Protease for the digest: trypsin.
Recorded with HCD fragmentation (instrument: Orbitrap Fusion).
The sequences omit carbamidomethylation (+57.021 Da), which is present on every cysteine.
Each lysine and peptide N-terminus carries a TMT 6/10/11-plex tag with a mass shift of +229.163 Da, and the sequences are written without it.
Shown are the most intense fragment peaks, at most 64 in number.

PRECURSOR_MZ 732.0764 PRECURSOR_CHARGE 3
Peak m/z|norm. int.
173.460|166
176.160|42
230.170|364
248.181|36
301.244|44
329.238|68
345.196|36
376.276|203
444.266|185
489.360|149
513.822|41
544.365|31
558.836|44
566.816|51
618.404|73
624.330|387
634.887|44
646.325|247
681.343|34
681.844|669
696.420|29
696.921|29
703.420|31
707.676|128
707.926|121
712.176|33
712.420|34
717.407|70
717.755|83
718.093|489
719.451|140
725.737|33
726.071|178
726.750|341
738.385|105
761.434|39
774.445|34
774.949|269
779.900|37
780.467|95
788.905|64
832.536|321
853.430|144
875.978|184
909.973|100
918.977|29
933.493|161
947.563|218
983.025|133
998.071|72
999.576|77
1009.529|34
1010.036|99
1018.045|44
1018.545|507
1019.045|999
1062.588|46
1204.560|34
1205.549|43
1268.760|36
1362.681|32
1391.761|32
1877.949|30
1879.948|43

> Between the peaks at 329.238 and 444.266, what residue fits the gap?
The gap comes to 115.028. The residue that fits is aspartate (D), residue mass 115.027.

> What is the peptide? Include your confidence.
VDSDKEDDITELK, 99%

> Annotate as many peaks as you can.
230.170 (intact tag); 301.244 (a1); 329.238 (b1); 376.276 (y1); 444.266 (b2); 489.360 (y2); 566.816 (b6²⁺); 618.404 (y3); 624.330 (b7²⁺); 646.325 (b4); 681.844 (b8²⁺); 719.451 (y4); 726.071 (prec-H2O³⁺); 738.385 (b9²⁺); 774.949 (y9²⁺); 779.900 (b10-H2O²⁺); 788.905 (b10²⁺); 832.536 (y5); 853.430 (b11²⁺); 875.978 (y11²⁺); 909.973 (b12²⁺); 933.493 (y12²⁺); 947.563 (y6); 1062.588 (y7); 1362.681 (b8)

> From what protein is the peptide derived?
Rap1 GTPase-GDP dissociation stimulator 1 (RAP1GDS1, P52306), residues 278 to 290.

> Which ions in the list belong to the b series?
b1, b2, b4, b6, b7, b8, b9, b10, b11 and b12.

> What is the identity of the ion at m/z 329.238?
m/z 329.238 is assigned as b1, that is, the first residue (V), charge 1+.

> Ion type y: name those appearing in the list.
y1, y2, y3, y4, y5, y6, y7, y9, y11 and y12.